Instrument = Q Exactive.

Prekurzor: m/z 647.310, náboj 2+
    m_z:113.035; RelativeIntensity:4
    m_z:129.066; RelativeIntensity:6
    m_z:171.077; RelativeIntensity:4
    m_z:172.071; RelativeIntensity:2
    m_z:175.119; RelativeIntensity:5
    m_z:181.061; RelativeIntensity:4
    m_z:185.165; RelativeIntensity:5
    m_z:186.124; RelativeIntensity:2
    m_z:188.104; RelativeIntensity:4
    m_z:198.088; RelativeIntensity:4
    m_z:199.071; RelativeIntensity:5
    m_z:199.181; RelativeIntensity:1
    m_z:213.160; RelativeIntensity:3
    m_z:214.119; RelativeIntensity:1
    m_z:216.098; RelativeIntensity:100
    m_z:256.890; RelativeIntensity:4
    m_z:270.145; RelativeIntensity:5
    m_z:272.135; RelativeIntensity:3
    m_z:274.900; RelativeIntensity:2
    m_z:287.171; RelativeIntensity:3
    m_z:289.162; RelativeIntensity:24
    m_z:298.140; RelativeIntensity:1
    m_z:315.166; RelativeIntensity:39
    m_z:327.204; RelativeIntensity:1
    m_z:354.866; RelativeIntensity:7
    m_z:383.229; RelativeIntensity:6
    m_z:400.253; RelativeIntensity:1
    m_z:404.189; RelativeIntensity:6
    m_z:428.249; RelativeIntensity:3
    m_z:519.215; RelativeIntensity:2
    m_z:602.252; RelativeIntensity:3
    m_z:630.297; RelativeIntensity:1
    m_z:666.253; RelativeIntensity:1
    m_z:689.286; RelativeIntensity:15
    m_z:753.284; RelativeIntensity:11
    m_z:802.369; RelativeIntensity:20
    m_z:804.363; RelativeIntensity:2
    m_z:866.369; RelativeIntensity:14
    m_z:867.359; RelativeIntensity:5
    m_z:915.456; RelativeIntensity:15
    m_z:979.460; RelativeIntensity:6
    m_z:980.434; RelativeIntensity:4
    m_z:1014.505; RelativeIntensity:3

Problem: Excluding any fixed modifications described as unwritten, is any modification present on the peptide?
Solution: Yes, list oxidation on M7 and deamidation on N9.

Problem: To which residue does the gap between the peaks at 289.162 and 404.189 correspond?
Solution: Gap 115.027: asparagine (N) with deamidation, residue mass 115.027.

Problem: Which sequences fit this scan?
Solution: TNVILSM[Oxidation]DN[Deamidated]NR
Certainty: 98%
Alternative assignments: n/a

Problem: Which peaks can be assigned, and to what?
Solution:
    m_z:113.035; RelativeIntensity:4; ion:?
    m_z:129.066; RelativeIntensity:6; ion:?
    m_z:171.077; RelativeIntensity:4; ion:?
    m_z:172.071; RelativeIntensity:2; ion:?
    m_z:175.119; RelativeIntensity:5; ion:y1+
    m_z:181.061; RelativeIntensity:4; ion:?
    m_z:185.165; RelativeIntensity:5; ion:internal-VI-CO
    m_z:186.124; RelativeIntensity:2; ion:internal-NV-CO
    m_z:188.104; RelativeIntensity:4; ion:a2+
    m_z:198.088; RelativeIntensity:4; ion:b2-H2O+
    m_z:199.071; RelativeIntensity:5; ion:b2-NH3+
    m_z:199.181; RelativeIntensity:1; ion:?
    m_z:213.160; RelativeIntensity:3; ion:internal-VI
    m_z:214.119; RelativeIntensity:1; ion:internal-NV
    m_z:216.098; RelativeIntensity:100; ion:b2+
    m_z:256.890; RelativeIntensity:4; ion:?
    m_z:270.145; RelativeIntensity:5; ion:?
    m_z:272.135; RelativeIntensity:3; ion:y2-NH3+
    m_z:274.900; RelativeIntensity:2; ion:?
    m_z:287.171; RelativeIntensity:3; ion:a3+
    m_z:289.162; RelativeIntensity:24; ion:y2+
    m_z:298.140; RelativeIntensity:1; ion:b3-NH3+
    m_z:315.166; RelativeIntensity:39; ion:b3+
    m_z:327.204; RelativeIntensity:1; ion:internal-NVI
    m_z:354.866; RelativeIntensity:7; ion:?
    m_z:383.229; RelativeIntensity:6; ion:?
    m_z:400.253; RelativeIntensity:1; ion:a4+
    m_z:404.189; RelativeIntensity:6; ion:y3+
    m_z:428.249; RelativeIntensity:3; ion:b4+
    m_z:519.215; RelativeIntensity:2; ion:y4+
    m_z:602.252; RelativeIntensity:3; ion:y5-CH4SO+
    m_z:630.297; RelativeIntensity:1; ion:?
    m_z:666.253; RelativeIntensity:1; ion:y5+
    m_z:689.286; RelativeIntensity:15; ion:y6-CH4SO+
    m_z:753.284; RelativeIntensity:11; ion:y6+
    m_z:802.369; RelativeIntensity:20; ion:y7-CH4SO+
    m_z:804.363; RelativeIntensity:2; ion:?
    m_z:866.369; RelativeIntensity:14; ion:y7+
    m_z:867.359; RelativeIntensity:5; ion:y7+ isotope
    m_z:915.456; RelativeIntensity:15; ion:y8-CH4SO+
    m_z:979.460; RelativeIntensity:6; ion:y8+
    m_z:980.434; RelativeIntensity:4; ion:?
    m_z:1014.505; RelativeIntensity:3; ion:?

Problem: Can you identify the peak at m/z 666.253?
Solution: m/z 666.253 is y5+: the last 5 residues (MDNNR), charge 1+.

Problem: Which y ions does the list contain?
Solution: y1, y2, y3, y4, y5, y6, y7 and y8.